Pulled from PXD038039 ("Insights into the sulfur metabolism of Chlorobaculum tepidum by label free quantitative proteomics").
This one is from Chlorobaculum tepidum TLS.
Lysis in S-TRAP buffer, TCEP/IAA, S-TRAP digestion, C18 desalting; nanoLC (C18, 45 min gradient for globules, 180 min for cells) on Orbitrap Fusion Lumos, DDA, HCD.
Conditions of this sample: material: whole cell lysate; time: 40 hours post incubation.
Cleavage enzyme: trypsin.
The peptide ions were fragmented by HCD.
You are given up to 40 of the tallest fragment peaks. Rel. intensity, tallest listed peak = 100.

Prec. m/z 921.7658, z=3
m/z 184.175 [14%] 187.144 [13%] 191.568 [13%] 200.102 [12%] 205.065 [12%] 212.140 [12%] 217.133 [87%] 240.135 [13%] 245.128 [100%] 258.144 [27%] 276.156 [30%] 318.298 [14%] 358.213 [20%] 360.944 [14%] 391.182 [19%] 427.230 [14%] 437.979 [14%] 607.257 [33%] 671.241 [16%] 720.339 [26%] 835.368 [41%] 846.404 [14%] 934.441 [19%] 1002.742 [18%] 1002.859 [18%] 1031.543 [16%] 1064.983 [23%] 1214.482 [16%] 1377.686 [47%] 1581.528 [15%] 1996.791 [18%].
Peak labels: y2+ (276.156), y3+ (391.182), y5+ (607.257), y6+ (720.339), y7+ (835.368), y8+ (934.441), y12+ (1377.686), y2-H2O+ (258.144), a2+ (187.144), internal-APA (240.135), internal-PFI (358.213)
Proposed peptide: LTPFISSMGSM[+15.9949]M[+15.9949]APAFKVDISEDEK
ID confidence: 0.30
Alternative assignments: LTPFISSM[+15.9949]GSMM[+15.9949]APAFKVDISEDEK - 0.30; LTPFISSM[+15.9949]GSM[+15.9949]MAPAFKVDISEDEK - 0.30
Same sequence; the site is what is uncertain.
Source protein: Heat shock protein, Hsp20 family (CT1970, Q8KB28)
Organism: Chlorobaculum tepidum
Precursor neutral mass: 2762.276 Da